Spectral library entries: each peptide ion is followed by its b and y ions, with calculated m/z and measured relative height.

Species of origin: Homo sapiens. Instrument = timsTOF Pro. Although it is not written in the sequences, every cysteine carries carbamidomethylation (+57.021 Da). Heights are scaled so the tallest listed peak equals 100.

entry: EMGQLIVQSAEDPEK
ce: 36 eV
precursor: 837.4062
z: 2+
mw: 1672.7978
peaks:
  261.090: 100.0  # b(2)
  373.208: 50.6  # y(3)
  446.170: 96.9  # b(4)
  488.235: 77.5  # y(4)
  559.254: 63.8  # b(5)
  617.278: 65.6  # y(5)
  672.339: 33.7  # b(6)
  688.315: 53.8  # y(6)
  771.407: 36.9  # b(7)
  775.347: 51.3  # y(7)
  899.466: 44.4  # b(8)
  903.405: 76.3  # y(8)
  986.498: 72.5  # b(9)
  1002.474: 43.8  # y(9)
  1057.535: 90.6  # b(10)
  1115.558: 51.3  # y(10)
  1228.642: 29.4  # y(11)
  1301.604: 21.3  # b(12)
  1356.701: 11.9  # y(12)

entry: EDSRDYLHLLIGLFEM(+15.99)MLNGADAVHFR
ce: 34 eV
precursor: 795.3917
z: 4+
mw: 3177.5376
peaks:
  279.661: 51.7  # y(4)^2
  372.693: 70.1  # y(6)^2
  436.722: 29.5  # y(8)^2
  459.246: 23.5  # y(3)
  493.744: 58.1  # y(9)^2
  508.725: 100.0  # b(8)^2
  550.286: 59.0  # y(10)^2
  558.315: 40.6  # y(4)
  565.267: 73.5  # b(9)^2
  603.237: 38.9  # b(5)
  615.806: 47.0  # y(11)^2
  621.809: 84.2  # b(10)^2
  629.352: 40.2  # y(5)
  678.351: 46.1  # b(11)^2
  706.862: 45.7  # b(12)^2
  744.379: 44.4  # y(6)
  753.845: 46.1  # y(13)^2
  763.404: 60.7  # b(13)^2
  815.416: 20.9  # y(7)
  836.938: 23.1  # b(14)^2
  872.437: 3.8  # y(8)
  879.384: 30.8  # b(7)
  901.460: 35.5  # b(15)^2
  912.432: 26.9  # y(16)^2
  974.977: 52.1  # b(16)^2
  986.480: 43.6  # y(9)
  1016.443: 18.4  # b(8)
  1025.516: 28.2  # y(18)^2
  1040.498: 32.1  # b(17)^2
  1099.564: 23.1  # y(10)
  1182.572: 25.2  # b(20)^2
  1218.090: 37.2  # b(21)^2

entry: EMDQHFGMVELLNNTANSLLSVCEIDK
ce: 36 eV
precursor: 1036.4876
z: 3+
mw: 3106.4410
peaks:
  602.742: 50.4  # b(10)^2
  659.284: 85.4  # b(11)^2
  664.297: 75.2  # y(5)
  772.847: 54.7  # b(13)^2
  788.303: 64.1  # b(6)
  850.398: 16.2  # y(7)
  880.393: 100.0  # b(15)^2
  895.951: 38.5  # y(16)^2
  915.911: 65.8  # b(16)^2
  963.482: 86.3  # y(8)
  976.365: 23.1  # b(8)
  1076.566: 20.5  # y(9)
  1173.049: 86.3  # b(21)^2
  1204.476: 49.6  # b(10)
  1222.583: 53.0  # b(22)^2
  1277.641: 82.9  # y(11)
  1348.678: 7.7  # y(12)

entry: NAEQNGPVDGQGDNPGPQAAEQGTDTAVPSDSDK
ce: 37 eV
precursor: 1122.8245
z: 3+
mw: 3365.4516
peaks:
  349.172: 39.4  # y(3)
  443.188: 57.6  # b(4)
  464.199: 30.9  # y(4)
  551.231: 46.5  # y(5)
  557.231: 39.0  # b(5)
  614.253: 29.4  # b(6)
  648.284: 100.0  # y(6)
  660.799: 53.2  # y(13)^2
  725.321: 22.3  # y(14)^2
  747.352: 23.0  # y(7)
  760.839: 47.6  # y(15)^2
  796.358: 3.3  # y(16)^2
  810.374: 61.3  # b(8)
  818.389: 12.6  # y(8)
  908.913: 46.1  # y(18)^2
  919.437: 35.3  # y(9)
  925.401: 3.7  # b(9)
  937.424: 21.6  # y(19)^2
  982.422: 30.9  # b(10)
  985.951: 47.6  # y(20)^2
  1034.464: 16.4  # y(10)
  1042.972: 29.7  # y(21)^2
  1100.485: 24.2  # y(22)^2
  1110.481: 22.7  # b(11)
  1128.996: 30.1  # y(23)^2
  1135.511: 30.9  # y(11)
  1167.503: 42.7  # b(12)
  1192.533: 22.7  # y(12)
  1193.026: 11.5  # y(24)^2
  1221.536: 23.0  # y(25)^2
  1279.050: 8.6  # y(26)^2
  1282.529: 46.9  # b(13)
  1320.591: 16.0  # y(13)
  1396.572: 29.4  # b(14)
  1405.621: 45.0  # y(29)^2
  1493.625: 16.0  # b(15)
  1550.647: 13.4  # b(16)
  1591.708: 26.0  # y(16)

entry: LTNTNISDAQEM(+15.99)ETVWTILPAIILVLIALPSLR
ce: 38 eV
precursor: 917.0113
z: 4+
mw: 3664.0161
peaks:
  430.230: 75.6  # b(4)
  472.288: 80.4  # y(4)
  544.273: 28.0  # b(5)
  585.372: 69.6  # y(5)
  656.409: 49.4  # y(6)
  657.357: 28.6  # b(6)
  769.493: 100.0  # y(7)
  801.539: 54.2  # y(15)^2
  859.416: 72.6  # b(8)
  882.577: 40.5  # y(8)
  908.605: 54.2  # y(17)^2
  981.646: 42.8  # y(9)
  1001.645: 6.5  # y(18)^2

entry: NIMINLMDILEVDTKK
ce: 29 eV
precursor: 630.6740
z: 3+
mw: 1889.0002
peaks:
  359.175: 78.8  # b(3)
  376.255: 72.0  # y(3)
  472.259: 49.2  # b(4)
  491.282: 90.9  # y(4)
  586.302: 90.9  # b(5)
  590.351: 62.1  # y(5)
  719.393: 49.2  # y(6)
  766.424: 98.5  # y(13)^2
  830.426: 65.9  # b(7)
  831.944: 100.0  # y(14)^2
  832.477: 81.8  # y(7)
  888.486: 30.3  # y(15)^2
  945.562: 72.0  # y(8)
  1058.537: 64.4  # b(9)
  1060.589: 15.9  # y(9)

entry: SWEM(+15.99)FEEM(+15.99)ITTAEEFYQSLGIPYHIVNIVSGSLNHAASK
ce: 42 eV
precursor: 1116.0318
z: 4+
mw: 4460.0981
peaks:
  403.161: 47.1  # b(3)
  550.197: 86.8  # b(4)
  697.265: 76.9  # b(5)
  740.405: 32.2  # y(7)
  826.308: 95.0  # b(6)
  827.437: 37.2  # y(8)
  954.010: 43.0  # y(18)^2
  955.350: 70.2  # b(7)
  1010.552: 100.0  # y(19)^2
  1039.063: 68.6  # y(20)^2
  1095.605: 75.2  # y(21)^2
  1139.121: 61.2  # y(22)^2
  1215.470: 47.9  # b(9)

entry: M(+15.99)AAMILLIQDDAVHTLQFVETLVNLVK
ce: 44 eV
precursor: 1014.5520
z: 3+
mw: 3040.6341
peaks:
  219.080: 91.2  # b(2)
  290.117: 67.6  # b(3)
  421.157: 72.4  # b(4)
  473.308: 39.4  # y(4)
  534.241: 62.4  # b(5)
  572.377: 43.5  # y(5)
  647.326: 57.1  # b(6)
  760.410: 88.2  # b(7)
  786.508: 53.5  # y(7)
  820.972: 54.7  # y(14)^2
  873.494: 100.0  # b(8)
  915.551: 45.3  # y(8)
  963.538: 24.7  # y(17)^2
  1001.552: 24.7  # b(9)
  1014.518: 75.9  # b(18)^2
  1014.619: 34.7  # y(9)
  1021.052: 54.1  # y(18)^2
  1085.081: 64.1  # y(19)^2
  1141.623: 62.9  # y(20)^2
  1161.688: 44.1  # y(10)
  1198.165: 84.1  # y(21)^2
  1254.707: 65.9  # y(22)^2
  1289.746: 24.1  # y(11)
  1311.249: 37.1  # y(23)^2

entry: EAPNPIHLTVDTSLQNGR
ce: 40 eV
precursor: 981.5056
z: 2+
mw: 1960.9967
peaks:
  346.183: 21.1  # y(3)
  474.242: 37.7  # y(4)
  509.235: 34.7  # b(5)
  622.320: 61.3  # b(6)
  759.378: 34.7  # b(7)
  775.406: 4.5  # y(7)
  872.462: 26.1  # b(8)
  973.510: 100.0  # b(9)
  989.501: 32.7  # y(9)
  1090.549: 11.1  # y(10)
  1203.633: 12.1  # y(11)
  1340.692: 29.6  # y(12)

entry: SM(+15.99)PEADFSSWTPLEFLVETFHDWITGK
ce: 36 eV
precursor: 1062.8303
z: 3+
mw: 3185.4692
peaks:
  235.075: 77.9  # b(2)
  532.207: 47.8  # b(5)
  647.234: 84.1  # b(6)
  719.372: 54.9  # y(6)
  794.303: 71.7  # b(7)
  1110.062: 100.0  # y(18)^2
  1328.142: 69.0  # y(22)^2

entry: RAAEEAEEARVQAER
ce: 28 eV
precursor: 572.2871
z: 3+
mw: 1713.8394
peaks:
  304.162: 66.9  # y(2)
  375.199: 67.6  # y(3)
  415.236: 100.0  # y(7)^2
  557.268: 48.9  # b(5)
  579.797: 68.4  # y(10)^2
  602.326: 48.9  # y(5)
  606.802: 7.2  # b(11)^2
  628.305: 64.0  # b(6)
  757.348: 41.0  # b(7)
  770.871: 73.4  # b(14)^2
  886.390: 63.3  # b(8)
  957.427: 44.6  # b(9)

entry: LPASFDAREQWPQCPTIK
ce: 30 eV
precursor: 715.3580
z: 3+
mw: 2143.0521
peaks:
  361.245: 100.0  # y(3)
  369.213: 53.2  # b(4)
  422.223: 73.6  # y(7)^2
  458.297: 65.0  # y(4)
  515.263: 58.1  # y(8)^2
  558.278: 54.3  # b(10)^2
  618.328: 24.7  # y(5)
  631.309: 49.5  # b(6)
  651.317: 40.3  # b(11)^2
  702.346: 48.9  # b(7)
  721.864: 58.6  # y(11)^2
  757.383: 78.5  # y(12)^2
  763.873: 46.2  # b(13)^2
  814.896: 50.5  # y(13)^2
  843.439: 99.5  # y(7)
  888.430: 23.1  # y(14)^2
  931.946: 58.1  # y(15)^2
  942.939: 32.3  # b(16)^2
  967.465: 36.0  # y(16)^2
  999.481: 52.1  # b(17)^2
  1015.991: 57.5  # y(17)^2